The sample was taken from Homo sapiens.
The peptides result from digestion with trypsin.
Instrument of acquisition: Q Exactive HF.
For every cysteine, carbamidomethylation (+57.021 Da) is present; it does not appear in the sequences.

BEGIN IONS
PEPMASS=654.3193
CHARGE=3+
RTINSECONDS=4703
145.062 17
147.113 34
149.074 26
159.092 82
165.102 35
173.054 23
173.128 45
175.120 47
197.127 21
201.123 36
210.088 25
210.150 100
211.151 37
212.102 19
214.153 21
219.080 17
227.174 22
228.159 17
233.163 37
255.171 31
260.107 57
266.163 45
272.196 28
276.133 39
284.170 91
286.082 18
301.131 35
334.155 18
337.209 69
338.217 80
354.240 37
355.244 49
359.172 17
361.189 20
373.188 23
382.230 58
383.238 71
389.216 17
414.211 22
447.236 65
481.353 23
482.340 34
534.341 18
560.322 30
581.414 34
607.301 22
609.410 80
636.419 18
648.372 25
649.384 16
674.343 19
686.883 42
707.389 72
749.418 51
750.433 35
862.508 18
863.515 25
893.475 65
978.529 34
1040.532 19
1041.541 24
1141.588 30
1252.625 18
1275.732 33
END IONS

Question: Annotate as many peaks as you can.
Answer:
y1 +K	147.113
y2 +H	284.170
y3 +Y	447.236
y4 +L	560.322
y5 +F	707.389
y6 +W	893.475
y7 +F	1040.532
y8 +T	1141.588
b2 +GD	173.054
y2-18	266.163
y9-17	1252.625
b3-18	286.082
a2	145.062
internal QLF	389.216
internal LYH	414.211
imm(W)	159.092
y7 13C	1041.541

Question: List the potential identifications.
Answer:
1) GDMQLFQTFWFLYHK	99%